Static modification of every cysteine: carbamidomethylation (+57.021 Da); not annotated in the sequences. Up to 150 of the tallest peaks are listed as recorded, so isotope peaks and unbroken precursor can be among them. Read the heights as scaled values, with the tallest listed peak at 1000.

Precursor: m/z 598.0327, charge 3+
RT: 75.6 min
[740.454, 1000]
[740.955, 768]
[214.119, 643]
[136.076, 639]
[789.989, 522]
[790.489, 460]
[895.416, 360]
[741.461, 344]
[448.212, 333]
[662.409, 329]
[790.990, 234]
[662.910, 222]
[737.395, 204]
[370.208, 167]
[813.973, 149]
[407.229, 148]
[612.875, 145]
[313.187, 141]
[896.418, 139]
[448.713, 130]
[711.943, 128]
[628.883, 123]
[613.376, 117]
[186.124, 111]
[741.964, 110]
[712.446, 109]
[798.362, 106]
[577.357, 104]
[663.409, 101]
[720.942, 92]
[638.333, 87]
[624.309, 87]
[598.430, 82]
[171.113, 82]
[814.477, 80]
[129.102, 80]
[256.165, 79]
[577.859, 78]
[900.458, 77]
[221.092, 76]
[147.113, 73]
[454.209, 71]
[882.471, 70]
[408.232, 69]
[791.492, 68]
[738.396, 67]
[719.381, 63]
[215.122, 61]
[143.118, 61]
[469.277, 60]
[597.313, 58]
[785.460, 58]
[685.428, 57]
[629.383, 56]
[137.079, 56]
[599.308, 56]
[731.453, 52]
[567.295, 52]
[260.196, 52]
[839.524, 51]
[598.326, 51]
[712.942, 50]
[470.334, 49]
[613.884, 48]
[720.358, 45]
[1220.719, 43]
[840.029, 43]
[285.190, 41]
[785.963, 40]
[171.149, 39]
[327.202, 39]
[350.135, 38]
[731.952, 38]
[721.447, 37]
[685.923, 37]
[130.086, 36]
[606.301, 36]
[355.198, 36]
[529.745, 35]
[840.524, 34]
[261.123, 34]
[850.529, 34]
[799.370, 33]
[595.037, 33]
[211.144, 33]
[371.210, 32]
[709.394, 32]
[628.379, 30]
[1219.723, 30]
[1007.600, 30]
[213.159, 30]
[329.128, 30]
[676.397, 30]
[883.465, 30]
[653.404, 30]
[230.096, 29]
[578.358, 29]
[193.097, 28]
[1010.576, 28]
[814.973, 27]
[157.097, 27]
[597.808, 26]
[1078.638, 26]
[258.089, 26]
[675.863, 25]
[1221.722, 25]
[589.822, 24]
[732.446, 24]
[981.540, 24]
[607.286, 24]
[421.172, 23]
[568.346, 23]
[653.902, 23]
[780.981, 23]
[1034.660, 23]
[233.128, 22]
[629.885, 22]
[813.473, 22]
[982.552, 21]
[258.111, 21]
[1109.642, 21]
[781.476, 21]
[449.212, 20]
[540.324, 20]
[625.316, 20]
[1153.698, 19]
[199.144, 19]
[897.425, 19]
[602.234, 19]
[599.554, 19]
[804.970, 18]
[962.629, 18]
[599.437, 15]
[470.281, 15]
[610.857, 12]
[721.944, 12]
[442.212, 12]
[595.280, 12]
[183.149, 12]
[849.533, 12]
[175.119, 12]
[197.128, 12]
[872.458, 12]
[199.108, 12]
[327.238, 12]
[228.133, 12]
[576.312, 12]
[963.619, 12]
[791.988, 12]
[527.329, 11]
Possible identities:
- (carb)-AVVGVVAGGGRIDKPILK [0.99]
Modifications: carbamylation on the N-terminus; Molecular formula: C80H142N24O22; From protein: Large ribosomal subunit protein uL2 (RPL8, P62917); Position in protein: 164-181; Species: Homo sapiens; Measured neutral mass: 1791.076 Da; Residues the ladder does not order: G8-I12, D13-K14, P15-I16
Explained peaks:
y1	147.113
y2	260.196
y4	470.334
y11	1153.698
y11^2+	577.357
y12^2+	612.875
y13^2+	662.409
y14^2+	711.943
y15^2+	740.454
y16^2+	789.989
y17^2+	839.524
b2	214.119
b3	313.187
b4	370.208
b5	469.277
b6	568.346
b12^2+	540.324
y1-H2O	129.102
y1-NH3	130.086
y13-H2O^2+	653.404
y15-H2O^2+	731.453
y16-H2O^2+	780.981
a2	186.124
a3	285.190
VA-CO internal	143.118
VG internal	157.097
VA internal	171.113
VV-CO internal	171.149
PI-CO internal	183.149
VV internal	199.144
PI internal	211.144
VAG internal	228.133
VVG internal	256.165
GVVA internal	327.202
b2 isotope	215.122
b4 isotope	371.210
b5 isotope	470.281
y11^2+ isotope	577.859
y11^2+ 2nd isotope	578.358
y12^2+ isotope	613.376
y13-H2O^2+ isotope	653.902
y13^2+ isotope	662.910
y13^2+ 2nd isotope	663.409
y14^2+ isotope	712.446
y14^2+ 2nd isotope	712.942
y15-H2O^2+ isotope	731.952
y15^2+ isotope	740.955
y15^2+ 2nd isotope	741.461
y15^2+ 3rd isotope	741.964
y16-H2O^2+ isotope	781.476
y16^2+ isotope	790.489
y16^2+ 2nd isotope	790.990
y16^2+ 3rd isotope	791.492
y17^2+ isotope	840.029
y17^2+ 2nd isotope	840.524
Probable co-eluting peptide: QSHTLGIYPCAICFK/3 at m/z 598.96, with y3 454.209, y4 567.295, b6 624.309, y5 638.333, b7 737.395, y6 798.362, y7 895.416, b8 900.458

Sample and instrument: The sample is from Homo sapiens. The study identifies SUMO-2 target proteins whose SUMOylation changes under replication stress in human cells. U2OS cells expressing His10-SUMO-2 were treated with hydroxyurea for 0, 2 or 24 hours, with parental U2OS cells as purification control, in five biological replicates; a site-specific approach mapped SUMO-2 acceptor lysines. Recorded for this sample: strain: U2OS; treatment: untreated; time: 0 h; extract: His10-SUMO-2 conjugate purification (denaturing). The peptides result from digestion with trypsin. Fragmentation method: HCD.